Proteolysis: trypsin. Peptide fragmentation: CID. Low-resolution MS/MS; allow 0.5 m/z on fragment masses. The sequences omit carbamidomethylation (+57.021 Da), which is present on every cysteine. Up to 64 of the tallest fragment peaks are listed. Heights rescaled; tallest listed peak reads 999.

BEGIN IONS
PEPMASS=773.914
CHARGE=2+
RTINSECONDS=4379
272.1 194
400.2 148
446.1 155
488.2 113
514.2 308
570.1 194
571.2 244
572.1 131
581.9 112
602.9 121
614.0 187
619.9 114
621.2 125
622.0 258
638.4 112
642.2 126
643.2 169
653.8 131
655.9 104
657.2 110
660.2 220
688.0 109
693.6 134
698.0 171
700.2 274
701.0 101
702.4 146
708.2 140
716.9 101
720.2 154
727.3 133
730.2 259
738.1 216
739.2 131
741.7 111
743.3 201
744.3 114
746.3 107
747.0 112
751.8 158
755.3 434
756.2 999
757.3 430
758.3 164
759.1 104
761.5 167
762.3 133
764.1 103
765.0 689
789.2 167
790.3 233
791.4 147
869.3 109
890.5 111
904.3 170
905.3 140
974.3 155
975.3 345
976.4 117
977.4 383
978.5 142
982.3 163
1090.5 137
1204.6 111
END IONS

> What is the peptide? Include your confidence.
  (ac)-TQANLSETLFKPR, very strong, 99%

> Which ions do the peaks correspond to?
[(272.1, "y2 or b2"), (400.2, "y3"), (570.1, "b5"), (602.9, "y10 2+"), (638.4, "y11 2+ or b11 2+"), (642.2, "y5-H2O"), (657.2, "b6"), (660.2, "y5"), (702.4, "y12 2+"), (743.3, "y6-H2O"), (744.3, "y6-H2O iso1"), (761.5, "y6"), (765.0, "p-H2O 2+"), (869.3, "b8-H2O"), (890.5, "y7"), (977.4, "y8"), (978.5, "y8 iso1"), (982.3, "b9-H2O"), (1090.5, "y9"), (1204.6, "y10")]

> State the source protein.
Esterase FrsA (frsA, Q8X7N7), residues 2 to 14.

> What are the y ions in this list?
y3, y5, y6, y7, y8, y9, y10 and y12.

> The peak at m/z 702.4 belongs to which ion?
You are looking at y12 2+ at m/z 702.4, which corresponds to the last 12 residues (QANLSETLFKPR), charge 2+.

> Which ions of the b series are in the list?
b5 and b6.